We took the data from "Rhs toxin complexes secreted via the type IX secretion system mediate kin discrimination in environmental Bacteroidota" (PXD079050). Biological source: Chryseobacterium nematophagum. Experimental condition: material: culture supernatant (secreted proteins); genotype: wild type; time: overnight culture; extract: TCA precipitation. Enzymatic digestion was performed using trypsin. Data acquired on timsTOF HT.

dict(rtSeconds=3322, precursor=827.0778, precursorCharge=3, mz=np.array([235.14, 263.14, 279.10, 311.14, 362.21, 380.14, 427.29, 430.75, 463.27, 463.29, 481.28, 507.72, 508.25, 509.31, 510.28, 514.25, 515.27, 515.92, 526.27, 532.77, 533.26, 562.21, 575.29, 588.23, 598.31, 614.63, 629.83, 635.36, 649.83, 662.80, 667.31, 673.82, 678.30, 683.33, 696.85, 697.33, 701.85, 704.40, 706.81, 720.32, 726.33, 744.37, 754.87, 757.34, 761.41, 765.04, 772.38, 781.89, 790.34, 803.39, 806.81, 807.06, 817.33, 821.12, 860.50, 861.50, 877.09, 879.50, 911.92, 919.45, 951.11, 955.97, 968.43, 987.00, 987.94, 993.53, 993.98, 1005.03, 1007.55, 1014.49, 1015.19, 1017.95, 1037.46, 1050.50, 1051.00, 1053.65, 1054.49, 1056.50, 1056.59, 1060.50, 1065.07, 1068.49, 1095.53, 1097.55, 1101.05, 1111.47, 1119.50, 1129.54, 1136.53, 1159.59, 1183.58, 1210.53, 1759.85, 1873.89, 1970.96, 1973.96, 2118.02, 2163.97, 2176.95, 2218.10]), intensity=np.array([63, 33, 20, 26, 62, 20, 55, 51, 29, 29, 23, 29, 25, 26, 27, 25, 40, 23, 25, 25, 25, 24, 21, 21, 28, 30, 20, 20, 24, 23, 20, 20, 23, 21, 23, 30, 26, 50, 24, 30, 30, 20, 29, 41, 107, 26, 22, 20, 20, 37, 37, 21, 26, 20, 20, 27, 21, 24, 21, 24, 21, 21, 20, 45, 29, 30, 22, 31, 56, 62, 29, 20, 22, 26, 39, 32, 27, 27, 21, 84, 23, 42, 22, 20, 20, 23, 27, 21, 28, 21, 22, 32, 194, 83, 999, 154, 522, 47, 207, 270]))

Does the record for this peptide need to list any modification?
The answer is no.

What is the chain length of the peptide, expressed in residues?
Its length is 21 residues.

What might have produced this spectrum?
  YVVFPNPTYDEFFVGNIDKSK 0.99

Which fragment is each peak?
- 1970.96: y17
- 2118.02: b18
- 1759.85: y15
- 761.41: y7
- 1873.89: y16
- 235.14: a2
- 362.21: b3
- 1007.55: y9
- 430.75: y8++
- 704.40: y6
- 1051.00: y18-NH3++
- 263.14: b2
- 1050.50: y18-H2O++
- 772.38: y13-H2O++
- 279.10: int. YD
- 380.14: int. TYD
- 744.37: y7-NH3
- 860.50: y8

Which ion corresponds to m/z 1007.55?
That's y9 at m/z 1007.55, in other words the last 9 residues (FVGNIDKSK), charge 1+.

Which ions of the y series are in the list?
y6, y7, y8, y9, y15, y16 and y17.

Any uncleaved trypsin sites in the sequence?
Uncut after K19; total 1.

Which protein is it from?
T9SS C-terminal target domain-containing protein (D1632_01190, A0A3M7LDK6), residues 779 to 799.